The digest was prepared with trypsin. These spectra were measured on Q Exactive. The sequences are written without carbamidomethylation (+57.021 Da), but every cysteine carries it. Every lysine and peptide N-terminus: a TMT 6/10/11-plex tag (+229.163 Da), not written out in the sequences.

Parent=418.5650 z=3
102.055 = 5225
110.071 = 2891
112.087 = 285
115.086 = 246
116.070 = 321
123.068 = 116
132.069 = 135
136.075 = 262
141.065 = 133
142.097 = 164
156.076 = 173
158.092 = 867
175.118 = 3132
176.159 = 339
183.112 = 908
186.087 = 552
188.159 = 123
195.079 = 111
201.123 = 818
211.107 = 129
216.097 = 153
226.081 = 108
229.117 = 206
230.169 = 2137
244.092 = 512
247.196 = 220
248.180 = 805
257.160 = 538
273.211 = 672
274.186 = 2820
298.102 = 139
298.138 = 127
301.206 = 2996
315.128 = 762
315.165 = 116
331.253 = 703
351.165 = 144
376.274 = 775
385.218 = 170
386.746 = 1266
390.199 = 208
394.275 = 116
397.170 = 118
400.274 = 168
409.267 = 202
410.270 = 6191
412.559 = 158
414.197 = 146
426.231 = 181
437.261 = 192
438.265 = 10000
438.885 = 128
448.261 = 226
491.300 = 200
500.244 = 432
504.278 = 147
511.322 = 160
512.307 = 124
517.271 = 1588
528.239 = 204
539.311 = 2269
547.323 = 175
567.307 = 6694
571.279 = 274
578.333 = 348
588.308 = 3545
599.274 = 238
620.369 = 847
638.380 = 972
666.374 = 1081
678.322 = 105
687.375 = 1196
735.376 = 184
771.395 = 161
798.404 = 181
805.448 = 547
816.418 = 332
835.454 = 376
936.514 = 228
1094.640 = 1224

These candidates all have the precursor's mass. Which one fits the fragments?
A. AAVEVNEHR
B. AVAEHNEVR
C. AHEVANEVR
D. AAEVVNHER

Answer: C
Number of matched b and y ions: 2 for A, 6 for B, 11 for C and 2 for D.

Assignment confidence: confident, 99%
Annotation: [(102.055, "imm. E"), (110.071, "imm. H"), (112.087, "imm. R-NH3"), (158.092, "y(1)-NH3"), (175.118, "y(1)"), (186.087, "int. AN"), (201.123, "int. EV-CO"), (211.107, "int. EV-H2O"), (216.097, "int. NE-CO"), (226.081, "int. NE-H2O"), (229.117, "int. EV"), (230.169, "tag ion"), (244.092, "int. NE"), (257.160, "y(2)-NH3"), (273.211, "a(1)"), (274.186, "y(2)"), (301.206, "b(1)"), (315.128, "int. ANE"), (385.218, "y(3)-H2O"), (410.270, "a(2)"), (412.559, "precursor-H2O+++"), (414.197, "int. EVAN"), (426.231, "b(6)++"), (438.265, "b(2)"), (500.244, "y(4)-NH3"), (517.271, "y(4)"), (539.311, "a(3)"), (567.307, "b(3)"), (571.279, "y(5)-NH3"), (588.308, "y(5)"), (638.380, "a(4)"), (666.374, "b(4)"), (687.375, "y(6)"), (798.404, "y(7)-H2O"), (816.418, "y(7)")]